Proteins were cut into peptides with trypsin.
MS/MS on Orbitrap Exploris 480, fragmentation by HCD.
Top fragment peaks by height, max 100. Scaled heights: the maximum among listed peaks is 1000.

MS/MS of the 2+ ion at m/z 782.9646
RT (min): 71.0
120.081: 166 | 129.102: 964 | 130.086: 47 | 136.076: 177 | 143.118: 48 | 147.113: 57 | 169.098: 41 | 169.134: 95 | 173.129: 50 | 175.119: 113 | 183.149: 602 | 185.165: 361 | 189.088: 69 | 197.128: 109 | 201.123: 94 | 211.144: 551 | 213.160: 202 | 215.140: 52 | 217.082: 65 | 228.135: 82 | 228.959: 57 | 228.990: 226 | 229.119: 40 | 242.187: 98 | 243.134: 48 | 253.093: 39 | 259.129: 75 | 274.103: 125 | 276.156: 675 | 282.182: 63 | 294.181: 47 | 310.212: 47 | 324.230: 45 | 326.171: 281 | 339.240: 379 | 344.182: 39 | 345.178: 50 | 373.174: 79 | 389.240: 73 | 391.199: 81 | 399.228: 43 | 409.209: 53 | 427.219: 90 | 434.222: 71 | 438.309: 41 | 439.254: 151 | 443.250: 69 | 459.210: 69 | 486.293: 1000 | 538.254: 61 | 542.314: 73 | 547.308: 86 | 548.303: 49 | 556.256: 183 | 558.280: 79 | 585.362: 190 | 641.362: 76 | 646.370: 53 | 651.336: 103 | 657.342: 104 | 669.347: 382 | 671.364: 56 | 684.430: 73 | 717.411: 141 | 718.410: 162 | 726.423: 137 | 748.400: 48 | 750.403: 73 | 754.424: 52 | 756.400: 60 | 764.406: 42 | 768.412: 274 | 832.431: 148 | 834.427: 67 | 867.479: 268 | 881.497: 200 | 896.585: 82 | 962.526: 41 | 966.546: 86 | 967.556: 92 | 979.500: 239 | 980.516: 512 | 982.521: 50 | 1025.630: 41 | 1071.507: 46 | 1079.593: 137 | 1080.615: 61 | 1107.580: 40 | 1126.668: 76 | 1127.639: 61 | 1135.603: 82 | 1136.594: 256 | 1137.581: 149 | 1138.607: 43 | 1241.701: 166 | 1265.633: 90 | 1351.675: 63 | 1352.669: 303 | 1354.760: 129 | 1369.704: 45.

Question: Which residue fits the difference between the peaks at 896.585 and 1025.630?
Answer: The spacing of 129.045 matches glutamate (E), whose residue mass is 129.043.

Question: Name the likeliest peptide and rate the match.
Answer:
1. LPLDTEIVVVPLKE 98%

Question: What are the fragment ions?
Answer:
  183.149 a2
  211.144 b2
  259.129 y2-NH3
  276.156 y2
  310.212 int VPL
  324.230 b3
  326.171 int PLD
  339.240 int PLK
  344.182 int TEI
  389.240 y3
  427.219 int PLDT
  438.309 int VPLK
  439.254 b4
  443.250 int TEIV
  459.210 int LDTE
  486.293 y4
  585.362 y5
  651.336 b6-H2O
  669.347 b6
  684.430 y6
  717.411 y13-H2O++
  726.423 y13++
  881.497 b8
  896.585 y8
  1025.630 y9
  1126.668 y10
  1241.701 y11

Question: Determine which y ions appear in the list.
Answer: y2, y3, y4, y5, y6, y8, y9, y10, y11 and y13.

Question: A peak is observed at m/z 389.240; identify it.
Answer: Identity of m/z 389.240: y3 - the last 3 residues (LKE), charge 1+.

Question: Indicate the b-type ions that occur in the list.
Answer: b2, b3, b4, b6 and b8.